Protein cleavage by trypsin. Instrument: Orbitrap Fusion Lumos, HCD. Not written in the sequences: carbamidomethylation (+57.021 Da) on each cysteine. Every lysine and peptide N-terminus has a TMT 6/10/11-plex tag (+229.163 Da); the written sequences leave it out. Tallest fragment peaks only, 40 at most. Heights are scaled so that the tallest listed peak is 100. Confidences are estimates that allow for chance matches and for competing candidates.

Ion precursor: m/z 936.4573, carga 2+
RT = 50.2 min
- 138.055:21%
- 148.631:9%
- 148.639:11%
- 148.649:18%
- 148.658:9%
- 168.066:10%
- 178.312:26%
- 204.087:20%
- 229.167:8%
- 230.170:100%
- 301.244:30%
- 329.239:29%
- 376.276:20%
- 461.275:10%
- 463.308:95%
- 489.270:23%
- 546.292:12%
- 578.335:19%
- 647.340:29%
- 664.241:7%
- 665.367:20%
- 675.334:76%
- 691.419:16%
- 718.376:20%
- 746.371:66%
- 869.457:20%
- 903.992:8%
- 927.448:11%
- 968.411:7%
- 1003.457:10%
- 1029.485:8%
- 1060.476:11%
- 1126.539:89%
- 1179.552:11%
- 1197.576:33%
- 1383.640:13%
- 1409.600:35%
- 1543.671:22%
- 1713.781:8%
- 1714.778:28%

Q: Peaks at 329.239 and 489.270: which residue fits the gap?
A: The step is 160.031; cysteine (C) with carbamidomethylation has residue mass 160.031 and matches it.

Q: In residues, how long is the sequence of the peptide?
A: It contains 13 residues.

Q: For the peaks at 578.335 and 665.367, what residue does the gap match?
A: Delta = 87.032; match: serine (S) (residue mass 87.032).

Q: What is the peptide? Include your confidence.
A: VCGEAPCGFSDSK
Est. probability: 0.99
Competing matches: none

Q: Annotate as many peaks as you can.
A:
| m/z | ion |
|---|---|
| 230.17 | intact tag |
| 301.24 | a_1 |
| 329.24 | b_1 |
| 376.28 | y_1 |
| 461.28 | a_2 |
| 463.31 | y_2 |
| 489.27 | b_2 |
| 546.29 | b_3 |
| 578.34 | y_3 |
| 647.34 | a_4 |
| 664.24 | internal PCGFSD |
| 665.37 | y_4 |
| 675.33 | b_4 |
| 718.38 | a_5 |
| 746.37 | b_5 |
| 869.46 | y_6 |
| 927.45 | precursor-H2O^2 |
| 1003.46 | b_7 |
| 1029.49 | y_7 |
| 1060.48 | b_8 |
| 1126.54 | y_8 |
| 1197.58 | y_9 |
| 1383.64 | y_11 |
| 1409.60 | b_11 |
| 1543.67 | y_12 |

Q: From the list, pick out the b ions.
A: b1, b2, b3, b4, b5, b7, b8 and b11.

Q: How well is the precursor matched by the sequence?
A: The deviation from the calculated m/z of 936.4552 is +2.2 ppm.

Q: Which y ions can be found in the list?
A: y1, y2, y3, y4, y6, y7, y8, y9, y11 and y12.

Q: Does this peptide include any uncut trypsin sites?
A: None.